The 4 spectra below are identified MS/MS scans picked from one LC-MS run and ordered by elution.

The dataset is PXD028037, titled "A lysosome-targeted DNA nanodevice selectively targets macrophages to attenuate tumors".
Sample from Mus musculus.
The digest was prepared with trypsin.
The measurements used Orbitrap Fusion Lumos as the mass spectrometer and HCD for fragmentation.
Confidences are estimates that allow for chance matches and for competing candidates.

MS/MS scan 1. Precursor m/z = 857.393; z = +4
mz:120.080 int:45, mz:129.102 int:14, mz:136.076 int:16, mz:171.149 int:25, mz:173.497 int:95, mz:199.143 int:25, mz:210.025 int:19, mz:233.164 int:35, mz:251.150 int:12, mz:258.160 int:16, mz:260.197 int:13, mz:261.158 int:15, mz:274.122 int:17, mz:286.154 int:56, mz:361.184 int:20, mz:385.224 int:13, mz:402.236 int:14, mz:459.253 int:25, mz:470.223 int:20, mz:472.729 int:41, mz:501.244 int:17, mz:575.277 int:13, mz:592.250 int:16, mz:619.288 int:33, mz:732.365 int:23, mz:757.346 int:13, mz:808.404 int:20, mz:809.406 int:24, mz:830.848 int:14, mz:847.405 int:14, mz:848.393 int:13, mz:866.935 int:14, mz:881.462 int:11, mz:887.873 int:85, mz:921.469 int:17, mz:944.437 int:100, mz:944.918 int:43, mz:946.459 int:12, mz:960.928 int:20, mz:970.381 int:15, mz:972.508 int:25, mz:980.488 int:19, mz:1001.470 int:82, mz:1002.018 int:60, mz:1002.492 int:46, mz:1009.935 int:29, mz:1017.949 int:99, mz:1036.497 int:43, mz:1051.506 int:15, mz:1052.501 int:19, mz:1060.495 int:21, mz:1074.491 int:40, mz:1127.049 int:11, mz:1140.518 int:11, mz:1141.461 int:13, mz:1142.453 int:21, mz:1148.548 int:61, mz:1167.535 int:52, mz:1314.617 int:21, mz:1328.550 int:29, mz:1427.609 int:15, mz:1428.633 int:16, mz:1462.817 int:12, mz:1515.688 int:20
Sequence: LFPSGLDQKDMHGDSEYNIMFGPDIC[+57.0215]GPGTK, strong, 90%
Elemental formula: C149H224N38O49S3
Monoisotopic mass: 3425.5366 Da
Intensity explained: 39%
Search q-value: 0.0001
Source protein: Calreticulin (Calr, P14211)
Measured neutral mass: 3425.543 Da
Annotated peaks:
mz:120.080 int:45 imm(F), mz:129.102 int:14 y1-H2O, mz:136.076 int:16 imm(Y), mz:171.149 int:25 unassigned, mz:173.497 int:95 unassigned, mz:199.143 int:25 unassigned, mz:210.025 int:19 unassigned, mz:233.164 int:35 a2, mz:251.150 int:12 unassigned, mz:258.160 int:16 unassigned, mz:260.197 int:13 unassigned, mz:261.158 int:15 b2, mz:274.122 int:17 unassigned, mz:286.154 int:56 unassigned, mz:361.184 int:20 unassigned, mz:385.224 int:13 unassigned, mz:402.236 int:14 y4, mz:459.253 int:25 y5, mz:470.223 int:20 internal-PSGLD, mz:472.729 int:41 y9++, mz:501.244 int:17 y10++, mz:575.277 int:13 unassigned, mz:592.250 int:16 unassigned, mz:619.288 int:33 y6, mz:732.365 int:23 y7, mz:757.346 int:13 unassigned, mz:808.404 int:20 unassigned, mz:809.406 int:24 unassigned, mz:830.848 int:14 unassigned, mz:847.405 int:14 y8, mz:848.393 int:13 unassigned, mz:866.935 int:14 unassigned, mz:881.462 int:11 unassigned, mz:887.873 int:85 unassigned, mz:921.469 int:17 unassigned, mz:944.437 int:100 y9, mz:944.918 int:43 unassigned, mz:946.459 int:12 unassigned, mz:960.928 int:20 b17++, mz:970.381 int:15 unassigned, mz:972.508 int:25 unassigned, mz:980.488 int:19 unassigned, mz:1001.470 int:82 y10, mz:1002.018 int:60 unassigned, mz:1002.492 int:46 unassigned, mz:1009.935 int:29 unassigned, mz:1017.949 int:99 b18++, mz:1036.497 int:43 unassigned, mz:1051.506 int:15 unassigned, mz:1052.501 int:19 unassigned, mz:1060.495 int:21 unassigned, mz:1074.491 int:40 b19++, mz:1127.049 int:11 unassigned, mz:1140.518 int:11 unassigned, mz:1141.461 int:13 unassigned, mz:1142.453 int:21 unassigned, mz:1148.548 int:61 y11, mz:1167.535 int:52 unassigned, mz:1314.617 int:21 unassigned, mz:1328.550 int:29 unassigned, mz:1427.609 int:15 unassigned, mz:1428.633 int:16 unassigned, mz:1462.817 int:12 unassigned, mz:1515.688 int:20 unassigned

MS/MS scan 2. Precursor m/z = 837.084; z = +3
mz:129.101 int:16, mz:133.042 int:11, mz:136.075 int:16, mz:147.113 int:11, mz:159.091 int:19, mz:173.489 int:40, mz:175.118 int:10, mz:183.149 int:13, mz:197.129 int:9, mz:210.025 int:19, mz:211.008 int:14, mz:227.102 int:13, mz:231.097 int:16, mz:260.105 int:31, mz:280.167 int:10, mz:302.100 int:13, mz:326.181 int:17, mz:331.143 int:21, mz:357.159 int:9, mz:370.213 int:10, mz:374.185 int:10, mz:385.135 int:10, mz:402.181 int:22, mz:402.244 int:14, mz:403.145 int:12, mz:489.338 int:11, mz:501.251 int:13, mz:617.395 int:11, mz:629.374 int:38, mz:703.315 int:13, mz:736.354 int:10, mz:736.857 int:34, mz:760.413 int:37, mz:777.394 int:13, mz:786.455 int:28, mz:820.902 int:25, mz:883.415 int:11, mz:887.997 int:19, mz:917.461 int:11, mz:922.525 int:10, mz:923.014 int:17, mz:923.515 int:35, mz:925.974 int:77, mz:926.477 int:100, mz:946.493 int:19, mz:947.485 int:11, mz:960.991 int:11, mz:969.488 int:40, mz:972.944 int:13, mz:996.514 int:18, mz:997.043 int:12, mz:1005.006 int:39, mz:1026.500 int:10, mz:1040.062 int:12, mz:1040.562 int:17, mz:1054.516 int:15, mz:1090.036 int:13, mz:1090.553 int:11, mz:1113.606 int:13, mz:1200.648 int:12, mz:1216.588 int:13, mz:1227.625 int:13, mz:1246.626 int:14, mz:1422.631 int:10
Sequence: AGMAAVASPISNC[+57.0215]DLESFAQTLKK, very strong, 99%
Elemental formula: C107H177N29O36S2
Monoisotopic mass: 2508.2352 Da
Intensity explained: 41%
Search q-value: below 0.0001
Source protein: Long-chain fatty acid transport protein 4 (Slc27a4, Q91VE0)
Measured neutral mass: 2508.230 Da
Annotated peaks:
mz:129.101 int:16 y1-H2O, mz:133.042 int:11 imm(C(cam)), mz:136.075 int:16 unassigned, mz:147.113 int:11 y1, mz:159.091 int:19 unassigned, mz:173.489 int:40 unassigned, mz:175.118 int:10 unassigned, mz:183.149 int:13 unassigned, mz:197.129 int:9 unassigned, mz:210.025 int:19 unassigned, mz:211.008 int:14 unassigned, mz:227.102 int:13 unassigned, mz:231.097 int:16 unassigned, mz:260.105 int:31 b3, mz:280.167 int:10 unassigned, mz:302.100 int:13 unassigned, mz:326.181 int:17 unassigned, mz:331.143 int:21 b4, mz:357.159 int:9 unassigned, mz:370.213 int:10 unassigned, mz:374.185 int:10 a5, mz:385.135 int:10 unassigned, mz:402.181 int:22 b5, mz:402.244 int:14 unassigned, mz:403.145 int:12 unassigned, mz:489.338 int:11 y4, mz:501.251 int:13 b6, mz:617.395 int:11 y5, mz:629.374 int:38 unassigned, mz:703.315 int:13 unassigned, mz:736.354 int:10 unassigned, mz:736.857 int:34 unassigned, mz:760.413 int:37 unassigned, mz:777.394 int:13 y13++, mz:786.455 int:28 unassigned, mz:820.902 int:25 y14++, mz:883.415 int:11 unassigned, mz:887.997 int:19 unassigned, mz:917.461 int:11 y16-NH3++, mz:922.525 int:10 y8, mz:923.014 int:17 unassigned, mz:923.515 int:35 unassigned, mz:925.974 int:77 y16++, mz:926.477 int:100 y16++ isotope, mz:946.493 int:19 unassigned, mz:947.485 int:11 unassigned, mz:960.991 int:11 y17-NH3++, mz:969.488 int:40 y17++, mz:972.944 int:13 unassigned, mz:996.514 int:18 unassigned, mz:997.043 int:12 unassigned, mz:1005.006 int:39 y18++, mz:1026.500 int:10 unassigned, mz:1040.062 int:12 unassigned, mz:1040.562 int:17 unassigned, mz:1054.516 int:15 unassigned, mz:1090.036 int:13 y20++, mz:1090.553 int:11 unassigned, mz:1113.606 int:13 unassigned, mz:1200.648 int:12 unassigned, mz:1216.588 int:13 unassigned, mz:1227.625 int:13 unassigned, mz:1246.626 int:14 unassigned, mz:1422.631 int:10 unassigned

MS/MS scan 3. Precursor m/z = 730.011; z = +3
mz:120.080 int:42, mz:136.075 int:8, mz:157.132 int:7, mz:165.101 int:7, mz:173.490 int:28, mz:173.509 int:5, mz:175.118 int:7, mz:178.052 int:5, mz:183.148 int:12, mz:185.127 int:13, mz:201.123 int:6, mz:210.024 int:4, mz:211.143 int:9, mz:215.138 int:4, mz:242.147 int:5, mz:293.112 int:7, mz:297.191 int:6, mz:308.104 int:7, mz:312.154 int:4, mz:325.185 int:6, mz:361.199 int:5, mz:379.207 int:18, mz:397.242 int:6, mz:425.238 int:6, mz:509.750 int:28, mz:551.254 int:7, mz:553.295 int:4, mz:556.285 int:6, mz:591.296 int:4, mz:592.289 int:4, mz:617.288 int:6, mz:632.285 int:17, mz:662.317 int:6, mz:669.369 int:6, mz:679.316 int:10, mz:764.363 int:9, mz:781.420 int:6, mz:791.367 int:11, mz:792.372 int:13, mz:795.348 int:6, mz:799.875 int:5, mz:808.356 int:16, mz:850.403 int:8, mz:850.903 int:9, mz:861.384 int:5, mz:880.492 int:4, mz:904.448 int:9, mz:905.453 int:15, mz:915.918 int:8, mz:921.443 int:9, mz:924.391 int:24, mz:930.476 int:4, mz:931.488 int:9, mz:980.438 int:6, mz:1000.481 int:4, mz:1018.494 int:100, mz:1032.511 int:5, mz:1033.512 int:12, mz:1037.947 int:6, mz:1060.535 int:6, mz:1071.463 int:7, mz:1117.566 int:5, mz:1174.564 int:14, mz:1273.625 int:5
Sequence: FC[+57.0215]PAGVYEFVPLEQGDGFR, very strong, 99%
Elemental formula: C101H142N24O29S
Monoisotopic mass: 2187.0095 Da
Intensity explained: 54%
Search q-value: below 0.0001
Source protein: Electron transfer flavoprotein-ubiquinone oxidoreductase, mitochondrial (Etfdh, Q921G7)
Measured neutral mass: 2187.011 Da
Annotated peaks:
mz:120.080 int:42 imm(F), mz:136.075 int:8 imm(Y), mz:157.132 int:7 unassigned, mz:165.101 int:7 unassigned, mz:173.490 int:28 unassigned, mz:173.509 int:5 unassigned, mz:175.118 int:7 y1, mz:178.052 int:5 unassigned, mz:183.148 int:12 internal-PL-CO, mz:185.127 int:13 unassigned, mz:201.123 int:6 unassigned, mz:210.024 int:4 unassigned, mz:211.143 int:9 internal-PL, mz:215.138 int:4 unassigned, mz:242.147 int:5 unassigned, mz:293.112 int:7 internal-YE, mz:297.191 int:6 unassigned, mz:308.104 int:7 b2, mz:312.154 int:4 unassigned, mz:325.185 int:6 internal-PAGV, mz:361.199 int:5 y3-H2O, mz:379.207 int:18 y3, mz:397.242 int:6 unassigned, mz:425.238 int:6 unassigned, mz:509.750 int:28 y9++, mz:551.254 int:7 y5, mz:553.295 int:4 unassigned, mz:556.285 int:6 unassigned, mz:591.296 int:4 unassigned, mz:592.289 int:4 unassigned, mz:617.288 int:6 internal-PAGVYE, mz:632.285 int:17 b6, mz:662.317 int:6 unassigned, mz:669.369 int:6 unassigned, mz:679.316 int:10 y6, mz:764.363 int:9 unassigned, mz:781.420 int:6 unassigned, mz:791.367 int:11 unassigned, mz:792.372 int:13 unassigned, mz:795.348 int:6 b7, mz:799.875 int:5 unassigned, mz:808.356 int:16 y7, mz:850.403 int:8 unassigned, mz:850.903 int:9 unassigned, mz:861.384 int:5 unassigned, mz:880.492 int:4 unassigned, mz:904.448 int:9 unassigned, mz:905.453 int:15 unassigned, mz:915.918 int:8 unassigned, mz:921.443 int:9 y8, mz:924.391 int:24 b8, mz:930.476 int:4 unassigned, mz:931.488 int:9 unassigned, mz:980.438 int:6 unassigned, mz:1000.481 int:4 y9-H2O, mz:1018.494 int:100 y9, mz:1032.511 int:5 unassigned, mz:1033.512 int:12 unassigned, mz:1037.947 int:6 unassigned, mz:1060.535 int:6 unassigned, mz:1071.463 int:7 b9, mz:1117.566 int:5 y10, mz:1174.564 int:14 unassigned, mz:1273.625 int:5 unassigned

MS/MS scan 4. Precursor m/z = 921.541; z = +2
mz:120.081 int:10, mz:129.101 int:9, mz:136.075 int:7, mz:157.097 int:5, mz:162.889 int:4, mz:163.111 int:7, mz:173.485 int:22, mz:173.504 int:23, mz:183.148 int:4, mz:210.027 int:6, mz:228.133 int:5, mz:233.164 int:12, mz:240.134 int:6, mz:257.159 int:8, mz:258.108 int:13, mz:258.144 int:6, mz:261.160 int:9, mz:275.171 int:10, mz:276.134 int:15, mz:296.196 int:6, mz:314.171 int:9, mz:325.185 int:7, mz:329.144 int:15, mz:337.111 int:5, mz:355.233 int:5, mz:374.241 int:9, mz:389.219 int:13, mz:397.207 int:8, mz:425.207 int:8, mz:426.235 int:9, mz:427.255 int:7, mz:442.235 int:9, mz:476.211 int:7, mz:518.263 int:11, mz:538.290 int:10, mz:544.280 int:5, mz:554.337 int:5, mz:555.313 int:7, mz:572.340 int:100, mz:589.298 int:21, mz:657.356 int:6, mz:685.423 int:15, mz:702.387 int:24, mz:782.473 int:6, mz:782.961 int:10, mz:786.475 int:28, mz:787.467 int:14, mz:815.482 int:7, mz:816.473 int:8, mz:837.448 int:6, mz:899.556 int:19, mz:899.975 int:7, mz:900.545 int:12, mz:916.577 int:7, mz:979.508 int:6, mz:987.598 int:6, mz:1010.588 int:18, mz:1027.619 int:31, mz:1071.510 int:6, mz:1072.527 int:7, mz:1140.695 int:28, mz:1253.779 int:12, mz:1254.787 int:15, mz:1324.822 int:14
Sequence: IFQEALIQITLPTVQK, very strong, 99%
Elemental formula: C86H144N20O24
Monoisotopic mass: 1841.0662 Da
Intensity explained: 72%
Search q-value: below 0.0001
Source protein: Protein Niban 1 (Niban1, Q3UW53)
Measured neutral mass: 1841.067 Da
Annotated peaks:
mz:120.081 int:10 imm(F), mz:129.101 int:9 y1-H2O, mz:136.075 int:7 unassigned, mz:157.097 int:5 unassigned, mz:162.889 int:4 unassigned, mz:163.111 int:7 unassigned, mz:173.485 int:22 unassigned, mz:173.504 int:23 unassigned, mz:183.148 int:4 unassigned, mz:210.027 int:6 unassigned, mz:228.133 int:5 internal-VQ, mz:233.164 int:12 a2, mz:240.134 int:6 unassigned, mz:257.159 int:8 y2-H2O, mz:258.108 int:13 internal-QE, mz:258.144 int:6 y2-NH3, mz:261.160 int:9 b2, mz:275.171 int:10 y2, mz:276.134 int:15 internal-FQ, mz:296.196 int:6 unassigned, mz:314.171 int:9 internal-EAL, mz:325.185 int:7 unassigned, mz:329.144 int:15 internal-QEA, mz:337.111 int:5 unassigned, mz:355.233 int:5 internal-LIQ, mz:374.241 int:9 y3, mz:389.219 int:13 b3, mz:397.207 int:8 unassigned, mz:425.207 int:8 unassigned, mz:426.235 int:9 internal-PTVQ, mz:427.255 int:7 internal-EALI, mz:442.235 int:9 unassigned, mz:476.211 int:7 internal-FQEA, mz:518.263 int:11 b4, mz:538.290 int:10 unassigned, mz:544.280 int:5 unassigned, mz:554.337 int:5 y5-H2O, mz:555.313 int:7 y5-NH3, mz:572.340 int:100 y5, mz:589.298 int:21 b5, mz:657.356 int:6 unassigned, mz:685.423 int:15 y6, mz:702.387 int:24 b6, mz:782.473 int:6 y14-H2O++, mz:782.961 int:10 y14-NH3++, mz:786.475 int:28 y7, mz:787.467 int:14 a7, mz:815.482 int:7 b7, mz:816.473 int:8 unassigned, mz:837.448 int:6 unassigned, mz:899.556 int:19 y8, mz:899.975 int:7 unassigned, mz:900.545 int:12 unassigned, mz:916.577 int:7 unassigned, mz:979.508 int:6 unassigned, mz:987.598 int:6 unassigned, mz:1010.588 int:18 y9-NH3, mz:1027.619 int:31 y9, mz:1071.510 int:6 unassigned, mz:1072.527 int:7 unassigned, mz:1140.695 int:28 y10, mz:1253.779 int:12 y11, mz:1254.787 int:15 y11 isotope, mz:1324.822 int:14 y12